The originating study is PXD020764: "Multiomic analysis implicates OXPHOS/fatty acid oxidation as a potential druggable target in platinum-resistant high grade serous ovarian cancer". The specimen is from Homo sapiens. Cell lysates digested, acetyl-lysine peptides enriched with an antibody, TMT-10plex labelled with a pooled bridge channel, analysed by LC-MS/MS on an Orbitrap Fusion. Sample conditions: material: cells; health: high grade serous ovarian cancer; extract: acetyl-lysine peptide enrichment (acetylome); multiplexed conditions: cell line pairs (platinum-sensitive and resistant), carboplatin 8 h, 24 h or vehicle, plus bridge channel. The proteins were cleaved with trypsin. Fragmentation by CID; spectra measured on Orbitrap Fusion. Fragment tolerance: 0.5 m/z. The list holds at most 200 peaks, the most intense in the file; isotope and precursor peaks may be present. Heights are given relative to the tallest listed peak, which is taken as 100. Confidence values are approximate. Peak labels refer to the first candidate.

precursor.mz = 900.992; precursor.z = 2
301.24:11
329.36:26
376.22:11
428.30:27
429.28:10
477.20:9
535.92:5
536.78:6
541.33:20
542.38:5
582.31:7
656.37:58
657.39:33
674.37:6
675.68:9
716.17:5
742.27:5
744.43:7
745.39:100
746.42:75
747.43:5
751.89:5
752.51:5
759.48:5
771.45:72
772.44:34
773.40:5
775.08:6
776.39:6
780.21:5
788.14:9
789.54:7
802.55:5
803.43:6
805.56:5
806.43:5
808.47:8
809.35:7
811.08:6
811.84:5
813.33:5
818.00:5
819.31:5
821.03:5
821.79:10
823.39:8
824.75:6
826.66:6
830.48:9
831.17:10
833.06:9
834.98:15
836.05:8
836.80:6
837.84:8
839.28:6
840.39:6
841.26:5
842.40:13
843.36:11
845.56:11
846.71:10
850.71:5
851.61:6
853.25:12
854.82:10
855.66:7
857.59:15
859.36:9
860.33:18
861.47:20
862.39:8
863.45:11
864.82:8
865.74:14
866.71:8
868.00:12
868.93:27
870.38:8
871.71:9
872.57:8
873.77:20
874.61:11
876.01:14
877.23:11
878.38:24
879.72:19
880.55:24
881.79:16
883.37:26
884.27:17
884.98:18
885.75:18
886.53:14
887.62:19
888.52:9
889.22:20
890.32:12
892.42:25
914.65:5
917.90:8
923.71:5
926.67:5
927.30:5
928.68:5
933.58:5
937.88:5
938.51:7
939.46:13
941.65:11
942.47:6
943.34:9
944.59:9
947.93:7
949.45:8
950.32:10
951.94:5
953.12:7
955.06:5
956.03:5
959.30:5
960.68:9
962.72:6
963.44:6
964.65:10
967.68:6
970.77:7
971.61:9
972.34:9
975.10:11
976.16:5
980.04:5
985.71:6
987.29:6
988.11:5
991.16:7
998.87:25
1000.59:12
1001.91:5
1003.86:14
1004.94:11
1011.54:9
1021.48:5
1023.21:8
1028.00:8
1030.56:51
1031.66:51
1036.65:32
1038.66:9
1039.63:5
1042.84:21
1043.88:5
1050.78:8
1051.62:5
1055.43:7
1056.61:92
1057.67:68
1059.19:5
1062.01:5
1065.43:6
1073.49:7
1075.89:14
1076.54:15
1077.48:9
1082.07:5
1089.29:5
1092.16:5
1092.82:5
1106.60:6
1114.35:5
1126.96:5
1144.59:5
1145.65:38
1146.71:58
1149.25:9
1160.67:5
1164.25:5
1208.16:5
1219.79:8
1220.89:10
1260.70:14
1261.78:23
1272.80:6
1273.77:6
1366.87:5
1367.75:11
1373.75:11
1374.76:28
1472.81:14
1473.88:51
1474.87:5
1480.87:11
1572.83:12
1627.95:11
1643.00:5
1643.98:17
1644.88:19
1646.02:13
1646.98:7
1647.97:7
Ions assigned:
y4	582.31
y5	745.39
y6	860.33
y7	1030.56
y8	1145.65
y9	1260.70
y10	1373.75
y11	1472.81
b1	329.36
b2	428.30
b3	541.33
b4	656.37
b5	771.45
b6	941.65
b7	1056.61
b8	1219.79
y6-H2O	842.40
b7-H2O	1038.66
a1	301.24
b2 isotope	429.28
b3 isotope	542.38
b5 isotope	772.44
b6 isotope	942.47
b7 isotope	1057.67
Peptide: [TMT6plex]-VVLDDK[Acetyl]DYFLFR
Assignment confidence: 0.99
Next best: none found
Modifications: a TMT 6/10/11-plex tag on the N-terminus and acetylation on K6
Molecular formula: C83[13C]4H130N17[15N]O23
Theoretical neutral mass: 1799.9661 Da
Bonds covered: 8 of 11
Organism: Homo sapiens
Precursor neutral mass: 1799.969 Da
Order not shown by the fragments: F9-R12